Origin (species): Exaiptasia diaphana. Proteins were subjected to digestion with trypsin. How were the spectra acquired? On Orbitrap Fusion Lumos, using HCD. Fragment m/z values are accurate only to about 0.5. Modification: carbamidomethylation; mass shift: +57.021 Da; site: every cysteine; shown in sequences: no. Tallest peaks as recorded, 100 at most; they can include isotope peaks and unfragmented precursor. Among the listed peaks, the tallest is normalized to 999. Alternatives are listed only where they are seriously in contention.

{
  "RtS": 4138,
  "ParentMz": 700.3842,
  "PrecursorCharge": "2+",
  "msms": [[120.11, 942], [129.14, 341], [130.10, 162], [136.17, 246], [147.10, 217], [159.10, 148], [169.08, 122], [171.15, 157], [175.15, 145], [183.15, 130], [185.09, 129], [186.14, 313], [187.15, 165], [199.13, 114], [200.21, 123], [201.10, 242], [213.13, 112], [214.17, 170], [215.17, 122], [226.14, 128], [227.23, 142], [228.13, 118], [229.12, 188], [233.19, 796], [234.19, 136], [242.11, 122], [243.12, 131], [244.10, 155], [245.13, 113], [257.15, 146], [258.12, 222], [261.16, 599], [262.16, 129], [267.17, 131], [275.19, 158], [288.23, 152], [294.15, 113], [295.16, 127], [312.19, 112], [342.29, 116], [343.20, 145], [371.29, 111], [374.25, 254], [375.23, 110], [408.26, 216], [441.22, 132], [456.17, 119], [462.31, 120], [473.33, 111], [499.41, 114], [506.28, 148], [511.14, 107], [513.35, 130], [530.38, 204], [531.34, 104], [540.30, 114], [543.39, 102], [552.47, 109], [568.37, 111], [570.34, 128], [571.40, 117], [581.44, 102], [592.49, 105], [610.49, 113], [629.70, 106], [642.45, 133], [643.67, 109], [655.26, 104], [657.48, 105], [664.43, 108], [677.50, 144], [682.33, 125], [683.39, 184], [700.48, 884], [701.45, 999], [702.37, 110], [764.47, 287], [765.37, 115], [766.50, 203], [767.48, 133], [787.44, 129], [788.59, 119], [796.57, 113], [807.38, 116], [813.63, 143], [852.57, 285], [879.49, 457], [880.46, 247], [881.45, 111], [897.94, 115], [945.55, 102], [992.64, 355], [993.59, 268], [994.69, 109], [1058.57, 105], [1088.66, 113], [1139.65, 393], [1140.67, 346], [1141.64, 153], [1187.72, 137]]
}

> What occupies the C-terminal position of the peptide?
Lysine [K].

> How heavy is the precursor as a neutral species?
1398.754 Da; that is (m/z − 1.00728) times 2.

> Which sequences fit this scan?
IFFLDSFGVVQK - 99%

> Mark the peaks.
120.11 → Imm-F
233.19 → a2
261.16 → b2
879.49 → y8
1139.65 → y10
992.64 → y9
1140.67 → y10 iso1
129.14 → y1-H2O
764.47 → y7
993.59 → y9 iso1
374.25 → y3
880.46 → y8 iso1
258.12 → y2-NH3
147.10 → y1
408.26 → b3
530.38 → y5
275.19 → y2
257.15 → y2-H2O
677.50 → y6
243.12 → b2-H2O
513.35 → y5-NH3
570.34 → y10++
765.37 → y7 iso1
473.33 → y4

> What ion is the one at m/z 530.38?
You are looking at y5 at m/z 530.38, which corresponds to the last 5 residues (GVVQK), charge 1+.